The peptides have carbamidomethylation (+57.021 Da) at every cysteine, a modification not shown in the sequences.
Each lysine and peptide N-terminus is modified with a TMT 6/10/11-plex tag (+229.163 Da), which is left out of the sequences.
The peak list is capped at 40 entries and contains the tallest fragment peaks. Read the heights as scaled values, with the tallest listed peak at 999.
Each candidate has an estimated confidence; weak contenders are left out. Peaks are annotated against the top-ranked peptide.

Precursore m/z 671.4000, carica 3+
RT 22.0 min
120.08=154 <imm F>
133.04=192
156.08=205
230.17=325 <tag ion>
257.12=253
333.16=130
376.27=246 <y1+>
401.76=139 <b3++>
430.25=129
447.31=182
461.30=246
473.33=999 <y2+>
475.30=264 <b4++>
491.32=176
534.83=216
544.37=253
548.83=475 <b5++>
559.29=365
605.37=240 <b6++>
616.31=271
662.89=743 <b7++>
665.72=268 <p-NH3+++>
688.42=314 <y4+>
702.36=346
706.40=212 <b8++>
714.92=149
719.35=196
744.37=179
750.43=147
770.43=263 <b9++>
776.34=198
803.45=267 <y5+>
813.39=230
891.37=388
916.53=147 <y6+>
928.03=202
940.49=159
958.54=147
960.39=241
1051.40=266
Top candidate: KTNFFLDSQPK [90%]
Mods: only the fixed ones
Calculated mass: 2011.1711 Da
Precursor error: +3.5 ppm
Intensity explained: 48%
Bond coverage: 8 of 10
Organism: Chaetomium thermophilum
Observed mass: 2011.178 Da
Order not shown by the fragments: K1-N3

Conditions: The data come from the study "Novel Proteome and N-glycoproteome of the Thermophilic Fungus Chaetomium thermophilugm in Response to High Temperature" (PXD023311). The sample was taken from Thermochaetoides thermophila. Sample details: strain: CGMCC 3.17990; material: mycelium; medium: CCM medium; time: 3 days growth; temperature: 30, 50 and 55 °C mixed in one TMT set; fraction: 4. Digestion: trypsin. How were the spectra acquired? On Q Exactive Plus, using HCD.